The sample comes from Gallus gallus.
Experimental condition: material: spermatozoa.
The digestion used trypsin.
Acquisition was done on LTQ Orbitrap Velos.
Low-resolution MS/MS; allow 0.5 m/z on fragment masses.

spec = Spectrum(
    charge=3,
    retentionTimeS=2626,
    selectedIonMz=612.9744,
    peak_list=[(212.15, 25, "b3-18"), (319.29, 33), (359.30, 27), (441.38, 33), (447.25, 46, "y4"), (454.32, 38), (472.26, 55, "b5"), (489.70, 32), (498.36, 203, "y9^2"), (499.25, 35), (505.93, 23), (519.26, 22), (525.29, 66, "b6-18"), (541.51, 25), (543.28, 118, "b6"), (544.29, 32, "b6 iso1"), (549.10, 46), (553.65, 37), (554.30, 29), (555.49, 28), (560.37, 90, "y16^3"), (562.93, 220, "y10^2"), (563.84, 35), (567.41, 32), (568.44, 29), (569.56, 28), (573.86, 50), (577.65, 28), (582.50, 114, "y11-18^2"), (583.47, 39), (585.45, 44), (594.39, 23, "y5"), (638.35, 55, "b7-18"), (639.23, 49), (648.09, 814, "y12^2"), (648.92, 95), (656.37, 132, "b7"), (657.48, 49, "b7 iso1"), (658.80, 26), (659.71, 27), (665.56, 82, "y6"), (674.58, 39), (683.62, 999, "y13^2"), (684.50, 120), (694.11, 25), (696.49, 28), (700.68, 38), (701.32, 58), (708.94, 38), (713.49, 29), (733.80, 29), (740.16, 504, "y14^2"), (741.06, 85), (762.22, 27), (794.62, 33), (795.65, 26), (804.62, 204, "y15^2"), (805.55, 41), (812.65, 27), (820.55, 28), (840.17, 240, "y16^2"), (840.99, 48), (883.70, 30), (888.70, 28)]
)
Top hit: ASAELALGENSEAFKSGR
ID confidence: almost certain
PTMs: none
Theoretical neutral mass: 1835.9014 Da
Mass error: +0.0 ppm
Explained intensity: 71%
Backbone bonds with an ion: 11 of 17
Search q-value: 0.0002
Taxon: Gallus gallus